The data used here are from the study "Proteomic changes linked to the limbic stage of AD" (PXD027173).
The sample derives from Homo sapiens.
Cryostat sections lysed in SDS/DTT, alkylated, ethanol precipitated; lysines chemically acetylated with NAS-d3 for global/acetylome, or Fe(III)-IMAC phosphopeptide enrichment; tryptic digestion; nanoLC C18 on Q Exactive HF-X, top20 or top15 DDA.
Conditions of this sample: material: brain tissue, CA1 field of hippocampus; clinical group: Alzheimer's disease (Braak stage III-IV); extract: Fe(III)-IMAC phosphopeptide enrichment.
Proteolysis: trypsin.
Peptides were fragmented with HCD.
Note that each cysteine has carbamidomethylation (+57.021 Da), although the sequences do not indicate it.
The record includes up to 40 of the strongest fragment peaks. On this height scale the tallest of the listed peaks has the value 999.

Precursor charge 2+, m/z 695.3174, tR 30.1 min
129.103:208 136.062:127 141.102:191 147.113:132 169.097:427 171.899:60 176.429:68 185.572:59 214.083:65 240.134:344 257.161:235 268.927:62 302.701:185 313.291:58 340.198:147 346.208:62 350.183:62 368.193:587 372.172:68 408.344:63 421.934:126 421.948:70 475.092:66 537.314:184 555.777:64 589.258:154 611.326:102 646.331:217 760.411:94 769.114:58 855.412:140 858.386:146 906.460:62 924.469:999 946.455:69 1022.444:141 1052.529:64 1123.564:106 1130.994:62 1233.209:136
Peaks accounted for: 147.113 (y1), 346.208 (y3), 611.326 (y5), 1022.444 (y8), 169.097 (b2), 240.134 (b3), 368.193 (b4), 129.103 (y1-H2O), 257.161 (y2-H2O), 924.469 (y8-H3PO4), 1052.529 (y9-H3PO4), 1123.564 (y10-H3PO4), 350.183 (b4-H2O), 946.455 (b9-H3PO4), 141.102 (a2), 340.198 (a4), 646.331 (precursor-H3PO4++)
Peptide call: PAAQPS[+79.9663]FHQAQK
Conf.: 0.99
Mods: phosphorylation on S6 | Calculated monoisotopic mass: 1388.6238 Da | Intensity explained: 65% | Bond coverage: 6 of 11 | Precursor neutral mass: 1388.620 Da | Residues whose order the peaks leave open: P1-A2, P5-F7, H8-Q9, A10-Q11